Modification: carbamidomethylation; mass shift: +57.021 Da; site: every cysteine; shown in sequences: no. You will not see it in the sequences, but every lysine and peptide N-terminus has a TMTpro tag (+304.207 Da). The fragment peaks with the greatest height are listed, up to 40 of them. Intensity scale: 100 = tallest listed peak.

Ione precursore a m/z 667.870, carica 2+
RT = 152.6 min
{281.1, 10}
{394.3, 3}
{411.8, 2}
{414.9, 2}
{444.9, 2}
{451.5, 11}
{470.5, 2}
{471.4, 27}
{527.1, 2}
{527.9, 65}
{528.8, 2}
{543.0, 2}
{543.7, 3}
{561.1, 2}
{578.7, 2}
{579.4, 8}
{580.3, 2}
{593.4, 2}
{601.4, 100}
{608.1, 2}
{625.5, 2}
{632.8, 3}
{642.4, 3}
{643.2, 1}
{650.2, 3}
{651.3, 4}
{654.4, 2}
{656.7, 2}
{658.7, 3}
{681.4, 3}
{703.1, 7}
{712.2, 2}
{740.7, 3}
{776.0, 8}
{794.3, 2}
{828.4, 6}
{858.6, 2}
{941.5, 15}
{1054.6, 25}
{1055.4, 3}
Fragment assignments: y2 +FD at 281.1, y3 +L at 394.3, y5 +FL at 654.4, b3 +NVY at 681.4, b4 +F at 828.4, b5 +L at 941.5, b6 +L at 1054.6, precursor-H2O²⁺ at 658.7, b6 M+1 at 1055.4
Proposed sequence: NVYFLLFD (prob. 75%)
Measured neutral mass: 1333.725 Da

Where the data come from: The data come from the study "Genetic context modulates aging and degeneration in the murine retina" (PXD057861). The specimen is from Mus musculus. Half retinas extracted in methanol:acetonitrile:water, protein pellets resolubilized, reduced, alkylated, trypsin digested, C18 cleaned, TMTpro 16-plex labelled with pooled carrier; nanoLC 180 min on Orbitrap Eclipse with FAIMS, SPS MS3 real-time search, positive mode. Sample conditions: material: retina; mixed conditions: nine mouse strains at 4, 12 and 18 months, both sexes, plus pooled carrier channel. Digestion was done with trypsin. Note that the data were acquired on Orbitrap Eclipse with CID fragmentation. Fragment masses are of low resolution, good to about 0.5 m/z.